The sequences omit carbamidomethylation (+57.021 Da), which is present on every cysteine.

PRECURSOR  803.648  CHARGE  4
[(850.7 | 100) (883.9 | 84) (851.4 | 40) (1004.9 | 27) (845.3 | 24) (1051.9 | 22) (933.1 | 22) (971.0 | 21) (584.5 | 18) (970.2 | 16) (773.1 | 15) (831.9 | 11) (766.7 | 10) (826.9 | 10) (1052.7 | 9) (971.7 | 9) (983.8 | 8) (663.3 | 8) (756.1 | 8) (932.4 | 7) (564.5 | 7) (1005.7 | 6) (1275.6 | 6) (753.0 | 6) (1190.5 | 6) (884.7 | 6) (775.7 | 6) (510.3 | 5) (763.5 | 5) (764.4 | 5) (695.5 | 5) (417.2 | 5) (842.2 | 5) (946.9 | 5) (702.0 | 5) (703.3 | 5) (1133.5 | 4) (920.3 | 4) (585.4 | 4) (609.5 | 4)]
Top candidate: (ac)-ASTDFVGLNYYTSVFSNHLEKPDPSKPR (30%)
Matched peaks:
[(850.7 | 100)(y22 3+) (883.9 | 84)(y23 3+) (851.4 | 40)(n/a) (1004.9 | 27)(y26 3+) (845.3 | 24)(n/a) (1051.9 | 22)(y18 2+) (933.1 | 22)(n/a) (971.0 | 21)(y25 3+) (584.5 | 18)(y5) (970.2 | 16)(y17 2+) (773.1 | 15)(n/a) (831.9 | 11)(n/a) (766.7 | 10)(n/a) (826.9 | 10)(y14 2+) (1052.7 | 9)(n/a) (971.7 | 9)(n/a) (983.8 | 8)(n/a) (663.3 | 8)(b6) (756.1 | 8)(y19 3+) (932.4 | 7)(n/a) (564.5 | 7)(b5) (1005.7 | 6)(n/a) (1275.6 | 6)(n/a) (753.0 | 6)(y13 2+) (1190.5 | 6)(y20 2+) (884.7 | 6)(n/a) (775.7 | 6)(n/a) (510.3 | 5)(n/a) (763.5 | 5)(n/a) (764.4 | 5)(n/a) (695.5 | 5)(n/a) (417.2 | 5)(b4) (842.2 | 5)(n/a) (946.9 | 5)(n/a) (702.0 | 5)(n/a) (703.3 | 5)(n/a) (1133.5 | 4)(n/a) (920.3 | 4)(n/a) (585.4 | 4)(y5 isotope) (609.5 | 4)(n/a)]

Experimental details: Taxon: Arabidopsis thaliana. Proteolysis: trypsin. Data were collected on LTQ Orbitrap Velos. MS2 resolution: low (0.5 m/z tolerance).